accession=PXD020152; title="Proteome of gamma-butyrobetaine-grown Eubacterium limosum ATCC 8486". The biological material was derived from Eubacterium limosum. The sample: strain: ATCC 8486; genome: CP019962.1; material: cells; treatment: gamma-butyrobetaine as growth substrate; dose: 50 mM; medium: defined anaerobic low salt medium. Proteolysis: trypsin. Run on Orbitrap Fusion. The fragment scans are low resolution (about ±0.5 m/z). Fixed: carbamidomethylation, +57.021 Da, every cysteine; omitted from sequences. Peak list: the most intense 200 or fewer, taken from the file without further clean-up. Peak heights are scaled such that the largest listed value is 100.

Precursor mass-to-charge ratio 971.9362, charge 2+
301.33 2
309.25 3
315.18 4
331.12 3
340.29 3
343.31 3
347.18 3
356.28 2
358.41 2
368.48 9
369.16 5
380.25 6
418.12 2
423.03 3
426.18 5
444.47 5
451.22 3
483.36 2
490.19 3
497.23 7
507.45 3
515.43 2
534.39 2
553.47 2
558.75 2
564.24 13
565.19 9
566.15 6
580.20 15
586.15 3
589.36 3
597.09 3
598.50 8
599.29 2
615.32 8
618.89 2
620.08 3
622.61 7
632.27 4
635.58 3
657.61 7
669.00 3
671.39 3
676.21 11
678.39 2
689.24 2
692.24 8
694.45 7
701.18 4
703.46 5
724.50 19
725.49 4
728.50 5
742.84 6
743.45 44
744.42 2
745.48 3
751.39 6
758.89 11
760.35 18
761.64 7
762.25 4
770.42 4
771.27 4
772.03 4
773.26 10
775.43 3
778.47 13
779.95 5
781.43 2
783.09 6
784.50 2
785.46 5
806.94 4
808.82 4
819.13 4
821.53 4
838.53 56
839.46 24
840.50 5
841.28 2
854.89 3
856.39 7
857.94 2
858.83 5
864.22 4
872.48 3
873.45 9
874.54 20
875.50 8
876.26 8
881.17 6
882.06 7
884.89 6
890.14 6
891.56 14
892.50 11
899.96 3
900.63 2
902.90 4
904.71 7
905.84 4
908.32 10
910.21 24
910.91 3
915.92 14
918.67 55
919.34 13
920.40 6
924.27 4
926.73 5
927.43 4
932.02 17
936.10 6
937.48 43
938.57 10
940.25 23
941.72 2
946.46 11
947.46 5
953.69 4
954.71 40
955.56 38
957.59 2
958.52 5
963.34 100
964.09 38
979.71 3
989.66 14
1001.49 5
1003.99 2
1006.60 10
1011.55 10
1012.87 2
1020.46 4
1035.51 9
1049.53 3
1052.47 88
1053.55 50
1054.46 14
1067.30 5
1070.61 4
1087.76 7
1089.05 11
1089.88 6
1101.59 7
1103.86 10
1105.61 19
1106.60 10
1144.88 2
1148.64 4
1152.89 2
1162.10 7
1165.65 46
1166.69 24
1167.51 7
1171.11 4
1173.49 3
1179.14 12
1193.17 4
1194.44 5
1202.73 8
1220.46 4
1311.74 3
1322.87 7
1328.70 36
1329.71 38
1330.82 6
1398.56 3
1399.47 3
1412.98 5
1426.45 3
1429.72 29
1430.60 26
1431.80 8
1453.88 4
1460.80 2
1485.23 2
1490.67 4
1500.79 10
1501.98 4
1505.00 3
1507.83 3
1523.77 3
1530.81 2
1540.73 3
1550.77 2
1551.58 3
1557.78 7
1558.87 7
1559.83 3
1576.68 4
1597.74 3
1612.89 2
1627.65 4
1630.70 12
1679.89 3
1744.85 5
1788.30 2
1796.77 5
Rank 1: QADAGATYIDVNCGNM(+15.99)VK (99%)
Mods: oxidation on M16; Calculated monoisotopic mass: 1941.8561 Da; Error: +0.9 ppm; Intensity explained: 44%; Observed mass: 1941.858 Da; Stretches of unproven order: A2-D3, G14-N15, M16-K18
Peak labels: y5+ = 564.24, y6+ = 724.50, y7+ = 838.53, y8+ = 937.48, y9+ = 1052.47, y10+ = 1165.65, y11+ = 1328.70, y12+ = 1429.72, y13+ = 1500.79, y14+ = 1557.78, y17++ = 908.32, b3+ = 315.18, b7+ = 615.32, b8+ = 778.47, b9+ = 891.56, b10+ = 1006.60, b11+ = 1105.61, b15+ = 1550.77, y9-NH3+ = 1035.51, y10-NH3+ = 1148.64, y14-NH3+ = 1540.73, b4-NH3+ = 369.16, b5-NH3+ = 426.18, b6-NH3+ = 497.23, b8-H2O+ = 760.35, b9-H2O+ = 873.45, b9-NH3+ = 874.54, prec-H2O++ = 963.34, y6+ isotope = 725.49, y7+ isotope = 839.46, b9-NH3+ isotope = 875.50, y8+ isotope = 938.57, y9+ isotope = 1053.55, b11+ isotope = 1106.60, y10+ isotope = 1166.69, y11+ isotope = 1329.71, y12+ isotope = 1430.60, y13+ isotope = 1501.98, y14+ isotope = 1558.87